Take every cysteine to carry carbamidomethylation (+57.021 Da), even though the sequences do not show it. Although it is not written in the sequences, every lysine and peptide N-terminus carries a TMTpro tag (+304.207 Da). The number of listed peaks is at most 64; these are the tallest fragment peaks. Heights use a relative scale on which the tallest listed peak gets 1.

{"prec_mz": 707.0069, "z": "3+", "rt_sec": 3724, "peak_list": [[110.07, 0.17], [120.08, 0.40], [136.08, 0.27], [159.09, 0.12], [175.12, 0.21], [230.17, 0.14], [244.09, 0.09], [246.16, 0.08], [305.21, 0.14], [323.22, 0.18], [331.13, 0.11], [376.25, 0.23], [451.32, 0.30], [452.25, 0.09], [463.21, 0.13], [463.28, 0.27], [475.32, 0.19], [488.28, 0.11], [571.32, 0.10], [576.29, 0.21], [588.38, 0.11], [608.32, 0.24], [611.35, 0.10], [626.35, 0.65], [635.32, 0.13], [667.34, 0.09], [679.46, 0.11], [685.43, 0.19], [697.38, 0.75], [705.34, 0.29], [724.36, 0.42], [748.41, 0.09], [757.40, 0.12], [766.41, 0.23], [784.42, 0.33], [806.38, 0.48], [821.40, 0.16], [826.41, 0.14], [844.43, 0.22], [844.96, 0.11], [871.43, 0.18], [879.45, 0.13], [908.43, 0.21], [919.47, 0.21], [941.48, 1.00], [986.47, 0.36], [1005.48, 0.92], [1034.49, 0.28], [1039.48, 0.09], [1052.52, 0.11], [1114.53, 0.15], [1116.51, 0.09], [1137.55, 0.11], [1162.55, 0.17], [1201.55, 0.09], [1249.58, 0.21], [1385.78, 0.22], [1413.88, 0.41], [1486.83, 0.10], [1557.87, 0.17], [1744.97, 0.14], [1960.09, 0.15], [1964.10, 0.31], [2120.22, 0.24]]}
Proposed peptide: ASYASSDQPSWM(ox)ELAR (firm, 99%)
Chemical formula: C85[13C]7H140N22[15N]2O31S; Calculated mass: 2118.0013 Da; Precursor error: -1.1 ppm; Cleavages seen: 13 of 15; Measured neutral mass: 2117.999 Da; Order not fixed by the main ion series: S6-D7, E13-L14
Marked peaks: immonium Y at 136.08; immonium W at 159.09; y1 at 175.12; y2 at 246.16; cleaved tag at 305.21; SDQ internal at 331.13; b1 at 376.25; b2 at 463.28; y4 at 488.28; y5-CH4SO at 571.32; b3 at 626.35; y5 at 635.32; b4 at 697.38; y6-CH4SO at 757.40; b5-H2O at 766.41; b5 at 784.42; y6 at 821.40; y7-CH4SO at 844.43; y7 at 908.43; y8-CH4SO at 941.48; b7 at 986.47; y8 at 1005.48; b8 at 1114.53; y9-NH3 at 1116.51

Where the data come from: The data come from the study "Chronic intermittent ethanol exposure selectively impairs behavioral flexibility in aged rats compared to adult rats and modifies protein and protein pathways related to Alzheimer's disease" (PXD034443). The origin of the sample is Rattus norvegicus. The sample: material: hippocampus; time: young adult (8 weeks old at start); tmt mix: ethanol gavage and water gavage rats; fraction: 18. The peptides come from proteins digested with trypsin. Instrument: Q Exactive HF.